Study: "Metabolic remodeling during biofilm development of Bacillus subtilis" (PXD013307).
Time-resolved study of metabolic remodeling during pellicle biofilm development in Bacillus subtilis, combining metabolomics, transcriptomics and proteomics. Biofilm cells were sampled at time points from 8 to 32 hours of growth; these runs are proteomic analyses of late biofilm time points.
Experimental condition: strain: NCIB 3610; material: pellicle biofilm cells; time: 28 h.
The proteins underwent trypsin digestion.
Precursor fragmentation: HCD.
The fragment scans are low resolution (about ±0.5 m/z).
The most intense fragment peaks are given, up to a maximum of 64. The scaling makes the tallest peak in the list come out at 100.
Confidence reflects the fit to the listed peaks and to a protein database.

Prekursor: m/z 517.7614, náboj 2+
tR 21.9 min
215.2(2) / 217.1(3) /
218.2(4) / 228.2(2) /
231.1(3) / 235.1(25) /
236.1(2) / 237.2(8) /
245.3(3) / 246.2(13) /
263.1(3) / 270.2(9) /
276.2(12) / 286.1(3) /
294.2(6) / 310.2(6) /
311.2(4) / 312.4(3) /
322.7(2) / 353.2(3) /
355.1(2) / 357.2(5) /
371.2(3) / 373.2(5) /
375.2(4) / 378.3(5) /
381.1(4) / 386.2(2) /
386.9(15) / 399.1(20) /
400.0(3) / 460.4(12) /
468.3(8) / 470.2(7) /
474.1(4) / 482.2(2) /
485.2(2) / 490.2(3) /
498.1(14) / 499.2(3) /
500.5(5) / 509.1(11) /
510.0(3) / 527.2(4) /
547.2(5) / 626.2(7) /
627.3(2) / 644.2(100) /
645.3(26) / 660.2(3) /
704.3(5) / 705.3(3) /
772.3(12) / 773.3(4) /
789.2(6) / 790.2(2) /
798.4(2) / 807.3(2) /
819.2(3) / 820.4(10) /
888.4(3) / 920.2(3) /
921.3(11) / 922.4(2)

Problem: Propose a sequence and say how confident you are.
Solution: DFKPGDEVK
Estimated confidence: secure
Could also be: none

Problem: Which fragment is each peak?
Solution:
a2: 235.1
y2: 246.2
b2: 263.1
y3-18: 357.2
y3: 375.2
y7(2+): 386.9
y8(2+): 460.4
b4-18: 470.2
y4: 490.2
b5-18: 527.2
y5: 547.2
y6-18: 626.2
y6: 644.2
y6 M+1: 645.3
b6: 660.2
y7: 772.3
y7 M+1: 773.3
b7: 789.2
b7 M+1: 790.2
b8: 888.4

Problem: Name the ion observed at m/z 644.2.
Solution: The ion observed at m/z 644.2 is y6. It represents the last 6 residues (PGDEVK), charge 1+.